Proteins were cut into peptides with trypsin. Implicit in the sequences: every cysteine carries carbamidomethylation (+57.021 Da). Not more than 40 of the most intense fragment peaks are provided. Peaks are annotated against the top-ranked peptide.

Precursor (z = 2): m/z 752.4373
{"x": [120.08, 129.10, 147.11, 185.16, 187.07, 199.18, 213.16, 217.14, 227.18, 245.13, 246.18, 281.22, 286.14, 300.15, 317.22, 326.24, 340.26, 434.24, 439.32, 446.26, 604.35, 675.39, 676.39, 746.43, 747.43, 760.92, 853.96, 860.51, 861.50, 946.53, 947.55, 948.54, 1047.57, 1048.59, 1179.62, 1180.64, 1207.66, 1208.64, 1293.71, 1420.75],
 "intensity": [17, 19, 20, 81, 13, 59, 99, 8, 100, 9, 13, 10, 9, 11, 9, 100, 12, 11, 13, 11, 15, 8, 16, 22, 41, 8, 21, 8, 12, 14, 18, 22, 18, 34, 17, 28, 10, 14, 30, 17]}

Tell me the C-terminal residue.
K = lysine.

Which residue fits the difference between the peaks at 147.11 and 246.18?
They sit 99.07 apart, and that matches valine (V) (residue mass 99.07).

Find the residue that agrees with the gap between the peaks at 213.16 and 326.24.
The observed gap, 113.08, agrees with the residue mass of leucine or isoleucine (L/I), 113.08.

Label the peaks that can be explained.
147.11 = y1 +K | 246.18 = y2 +V | 434.24 = y4 +MG | 604.35 = y6 +GL | 675.39 = y7 +A | 746.43 = y8 +A | 946.53 = y10 +SI | 1047.57 = y11 +T | 213.16 = b2 +VI | 326.24 = b3 +L | 129.10 = y1-H2O | 185.16 = a2 | 217.14 = internal LM-CO | 245.13 = internal LM

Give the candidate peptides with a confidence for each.
VILMTSIAAGLMGVK (confident)
Further peaks fit a co-eluting peptide: ILVLLGEVGGVEEYKVIEAVK, charge 3, m/z 753.11; its peaks: 227.18 = b2 | 317.22 = y3 | 439.32 = b4 | 446.26 = y4 | 1207.66 = y10